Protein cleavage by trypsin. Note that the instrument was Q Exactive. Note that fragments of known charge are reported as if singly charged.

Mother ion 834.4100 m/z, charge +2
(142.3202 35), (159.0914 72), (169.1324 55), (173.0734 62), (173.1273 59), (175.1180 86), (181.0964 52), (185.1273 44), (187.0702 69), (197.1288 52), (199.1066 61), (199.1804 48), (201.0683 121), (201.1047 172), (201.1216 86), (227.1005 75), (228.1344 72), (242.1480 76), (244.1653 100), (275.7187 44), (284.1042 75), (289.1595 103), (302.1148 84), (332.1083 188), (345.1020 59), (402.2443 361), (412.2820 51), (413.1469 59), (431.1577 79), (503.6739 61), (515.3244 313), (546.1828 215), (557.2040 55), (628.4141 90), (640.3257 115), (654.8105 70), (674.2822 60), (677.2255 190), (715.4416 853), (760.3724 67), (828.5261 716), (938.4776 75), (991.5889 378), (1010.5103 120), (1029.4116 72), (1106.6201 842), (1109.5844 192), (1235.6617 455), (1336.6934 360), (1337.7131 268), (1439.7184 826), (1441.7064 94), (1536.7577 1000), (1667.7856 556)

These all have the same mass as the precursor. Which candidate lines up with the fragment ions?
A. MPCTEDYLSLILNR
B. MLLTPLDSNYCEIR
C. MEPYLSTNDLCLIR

A
Matching the b and y ions to the spectrum gives 15 for A, 2 for B and 2 for C.

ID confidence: 0.99
Assigned peaks:
  173.0734 int. PC-28
  173.1273 int. LS-28
  175.1180 y1
  201.0683 int. PC
  201.1047 a2
  201.1216 int. LS
  228.1344 int. LN
  284.1042 int. PCT-18
  289.1595 y2
  302.1148 int. PCT
  332.1083 b3
  402.2443 y3
  431.1577 int. PCTE
  515.3244 y4
  546.1828 int. PCTED
  628.4141 y5
  677.2255 b6
  715.4416 y6
  760.3724 y13-17^2+
  828.5261 y7
  991.5889 y8
  1106.6201 y9
  1235.6617 y10
  1336.6934 y11
  1439.7184 y12
  1536.7577 y13